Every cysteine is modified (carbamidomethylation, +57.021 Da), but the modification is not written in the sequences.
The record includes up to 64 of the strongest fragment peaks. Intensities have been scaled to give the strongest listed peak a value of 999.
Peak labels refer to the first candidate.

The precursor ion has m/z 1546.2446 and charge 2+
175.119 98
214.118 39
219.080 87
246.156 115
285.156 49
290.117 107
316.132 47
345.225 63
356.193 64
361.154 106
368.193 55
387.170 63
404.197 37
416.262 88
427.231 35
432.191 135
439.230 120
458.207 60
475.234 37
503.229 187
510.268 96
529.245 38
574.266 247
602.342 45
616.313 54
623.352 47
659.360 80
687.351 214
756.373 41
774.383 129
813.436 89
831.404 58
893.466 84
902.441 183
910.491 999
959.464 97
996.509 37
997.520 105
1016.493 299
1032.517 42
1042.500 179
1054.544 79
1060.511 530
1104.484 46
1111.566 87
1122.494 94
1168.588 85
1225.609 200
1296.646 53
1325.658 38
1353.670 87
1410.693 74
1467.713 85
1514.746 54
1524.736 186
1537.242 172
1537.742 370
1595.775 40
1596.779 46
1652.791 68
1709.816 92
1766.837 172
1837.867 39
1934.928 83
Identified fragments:
y1: 175.119
y2: 246.156
y3: 345.225
y4: 416.262
y5: 602.342
y6: 659.360
y8: 813.436
y9: 910.491
y10: 997.520
y11: 1054.544
y12: 1111.566
y13: 1168.588
y14: 1225.609
y15: 1296.646
y16: 1353.670
y17: 1410.693
y18: 1467.713
y19: 1524.736
y20: 1595.775
y21: 1652.791
y22: 1709.816
y23: 1766.837
y24: 1837.867
y25: 1934.928
y26²⁺: 1016.493
b2: 219.080
b3: 290.117
b4: 361.154
b5: 432.191
b6: 503.229
b7: 574.266
b8: 687.351
b9: 774.383
b10: 831.404
b11: 902.441
b12: 959.464
b13: 1060.511
b16: 1325.658
y9-NH3: 893.466
b5-CH4SO: 368.193
b6-CH4SO: 439.230
b7-CH4SO: 510.268
b8-CH4SO: 623.352
b9-H2O: 756.373
b13-CH4SO: 996.509
b13-H2O: 1042.500
a5: 404.197
a6: 475.234
a13: 1032.517
precursor-H2O²⁺: 1537.242
precursor-NH3²⁺: 1537.742
int AAA: 214.118
int AAAA: 285.156
y20 13C: 1596.779
ID: M[Oxidation]AAAAAALSGAGTPPAGGGAGGGGAGGGGSPPGGWAVAR (99%)
Mods: oxidation on M1
Formula: C129H203N43O44S
Calculated mass: 3090.4690 Da
Precursor neutral mass: 3090.475 Da

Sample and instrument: The sample originates from Homo sapiens. FOXK2 immunoprecipitates digested by S-Trap with trypsin/LysC; OGT gel bands in-gel trypsin digested, C8 ZipTip cleanup. nanoAcquity UPLC C18 nanoLC on Orbitrap Fusion Lumos; HCD-product-dependent EThcD for FOXK2, HCD for OGT. The sample: material: immunoprecipitated FOXK2 protein; extract: FOXK2 immunoprecipitation, S-Trap digest. The digesting enzyme was trypsin. Instrument: Orbitrap Fusion Lumos (fragmentation by HCD).